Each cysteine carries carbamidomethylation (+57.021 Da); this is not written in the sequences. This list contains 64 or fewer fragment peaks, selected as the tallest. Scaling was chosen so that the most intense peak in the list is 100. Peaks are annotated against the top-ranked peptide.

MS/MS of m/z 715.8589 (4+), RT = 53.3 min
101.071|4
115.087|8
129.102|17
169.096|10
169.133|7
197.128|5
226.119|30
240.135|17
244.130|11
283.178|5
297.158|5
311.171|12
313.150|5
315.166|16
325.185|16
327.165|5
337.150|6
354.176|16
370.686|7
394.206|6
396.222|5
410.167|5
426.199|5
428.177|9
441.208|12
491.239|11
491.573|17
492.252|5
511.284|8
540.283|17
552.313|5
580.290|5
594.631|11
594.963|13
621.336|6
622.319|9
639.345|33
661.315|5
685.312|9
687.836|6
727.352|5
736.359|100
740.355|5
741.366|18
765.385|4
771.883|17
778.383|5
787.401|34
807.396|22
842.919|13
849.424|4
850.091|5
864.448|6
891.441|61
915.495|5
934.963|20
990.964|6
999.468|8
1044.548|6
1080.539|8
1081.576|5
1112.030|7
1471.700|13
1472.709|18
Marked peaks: 787.401 (y6) | 394.206 (y6(2+)) | 915.495 (y7 +K) | 1044.548 (y8 +E) | 580.290 (y9(2+) +D) | 687.836 (y12(2+) +GGT) | 1471.700 (y13 +P) | 736.359 (y13(2+)) | 491.239 (y13(3+)) | 771.883 (y14(2+) +A) | 807.396 (y15(2+) +A) | 842.919 (y16(2+) +A) | 891.441 (y17(2+) +P) | 594.631 (y17(3+)) | 934.963 (y18(2+) +S) | 741.366 (y21(3+) +PQQ) | 849.424 (y24(3+) +PVQ) | 244.130 (b2 +DK) | 315.166 (b3 +A) | 511.284 (b5 +PV) | 639.345 (b6 +Q) | 864.448 (b8 +PQ) | 540.283 (b10(2+) +QS) | 727.352 (y13-H2O(2+)) | 226.119 (b2-H2O) | 297.158 (b3-H2O) | 621.336 (b6-H2O) | 622.319 (b6-NH3) | 311.171 (b6-H2O(2+)) | 169.096 (int(AP)) | 169.133 (int(PV-CO)) | 197.128 (int(PV)) | 240.135 (int(PAA)) | 313.150 (int(QSP)) | 325.185 (int(PVQ)) | 327.165 (int(SPAA)) | 354.176 (int(QPQ)) | 396.222 (int(APVQ)) | 428.177 (int(PGGTD)) | 441.208 (int(PQQS)) | 101.071 (immonium Q) | 491.573 (y13(3+) iso1) | 594.963 (y17(3+) iso1) | 1472.709 (y13 iso1)
Proposed sequence: DKAPVQPQQSPAAAPGGTDEKPSGK(gg)ER
Assignment confidence: 99%
Lower-ranked matches: none close
Mods: a diglycine remnant of ubiquitin on K25
Elemental formula: C119H194N38O44
Mass error: -1.6 ppm
Share of listed intensity explained: 84%
Cleavages seen: 16 of 26
Protein: 26S proteasome non-ATPase regulatory subunit 2 (PSMD2, Q13200)
Organism: Homo sapiens
Stretches of unproven order: D1-K2, P4-V5, P7-Q8, G16-T18, P22-R27

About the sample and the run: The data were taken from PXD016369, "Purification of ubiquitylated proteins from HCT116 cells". The sample originates from Homo sapiens. Recorded for this sample: strain: HCT116; material: cells; health: colon carcinoma; treatment: untreated; dose: 0 M; time: 0 min; extract: di-Gly peptide enrichment of TUBE-captured ubiquitylated proteins. Peptides were produced with trypsin as the protease. Run on Q Exactive.